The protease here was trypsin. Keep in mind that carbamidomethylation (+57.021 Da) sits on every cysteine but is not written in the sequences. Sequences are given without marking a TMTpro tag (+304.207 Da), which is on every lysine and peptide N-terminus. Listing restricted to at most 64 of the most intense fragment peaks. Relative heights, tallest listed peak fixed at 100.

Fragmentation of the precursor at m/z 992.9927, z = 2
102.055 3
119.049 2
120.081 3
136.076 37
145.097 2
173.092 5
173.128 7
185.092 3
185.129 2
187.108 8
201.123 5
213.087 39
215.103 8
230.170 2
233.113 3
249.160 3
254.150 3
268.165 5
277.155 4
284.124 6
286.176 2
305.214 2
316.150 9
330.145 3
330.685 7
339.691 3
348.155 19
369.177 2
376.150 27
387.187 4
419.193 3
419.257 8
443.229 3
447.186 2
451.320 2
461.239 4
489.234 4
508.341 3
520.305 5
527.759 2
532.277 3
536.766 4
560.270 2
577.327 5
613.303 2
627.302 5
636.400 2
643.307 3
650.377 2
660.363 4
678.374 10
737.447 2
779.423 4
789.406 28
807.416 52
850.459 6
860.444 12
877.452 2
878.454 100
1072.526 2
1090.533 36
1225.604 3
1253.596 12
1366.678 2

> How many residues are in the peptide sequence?
Residues: 16.

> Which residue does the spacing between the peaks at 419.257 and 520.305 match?
The two peaks differ by 101.048; this matches threonine (T), residue mass 101.048.

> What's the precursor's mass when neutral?
Evaluating 2 × (m/z − 1.00728) gives 1983.971 Da.

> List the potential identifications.
NTGTEAPDYLATVDVD
Estimated confidence: 90%

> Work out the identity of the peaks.
mz,ion
878.454,b6
807.416,b5
213.087,internal PD
136.076,Y immonium
1090.533,b8
789.406,b5-18
376.150,internal PDY
1253.596,b9
860.444,b6-18
678.374,b4
316.150,internal TVD
215.103,y2-18
419.257,b1
173.128,internal TV-28
284.124,internal APD
850.459,a6
173.092,internal AT
577.327,b3
268.165,internal LAT-18
520.305,b2
201.123,internal TV
489.234,internal PDYL
387.187,internal ATVD
779.423,a5
660.363,b4-18
277.155,internal YL
233.113,y2
249.160,internal YL-28
102.055,E immonium
1225.604,a9
185.092,internal PD-28
560.270,internal PDYLA
1366.678,b10
1072.526,b8-18
305.214,cleaved tag
286.176,internal LAT
145.097,internal AT-28
447.186,internal APDY
650.377,a4
185.129,internal LA

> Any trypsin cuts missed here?
It has none.